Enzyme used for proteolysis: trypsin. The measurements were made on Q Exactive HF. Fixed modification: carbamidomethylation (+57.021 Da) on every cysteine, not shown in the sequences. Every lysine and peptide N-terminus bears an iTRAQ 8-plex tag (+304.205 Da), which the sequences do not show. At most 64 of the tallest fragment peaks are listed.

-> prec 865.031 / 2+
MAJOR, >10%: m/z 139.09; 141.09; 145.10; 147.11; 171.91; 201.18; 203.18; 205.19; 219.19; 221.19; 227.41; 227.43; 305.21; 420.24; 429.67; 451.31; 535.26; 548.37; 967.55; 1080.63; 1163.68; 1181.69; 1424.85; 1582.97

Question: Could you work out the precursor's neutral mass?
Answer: The expression (m/z − 1.00728) × 2 evaluates to 1728.047 Da.

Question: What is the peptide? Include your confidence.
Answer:
1. DDKLTPK [99%]

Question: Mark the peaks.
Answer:
* 305.21 = intact tag
* 420.24 = b1
* 451.31 = y1
* 535.26 = b2
* 548.37 = y2
* 967.55 = b3
* 1080.63 = b4
* 1163.68 = b5-H2O
* 1181.69 = b5

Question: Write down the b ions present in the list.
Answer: b1, b2, b3, b4 and b5.

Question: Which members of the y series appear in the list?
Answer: y1 and y2.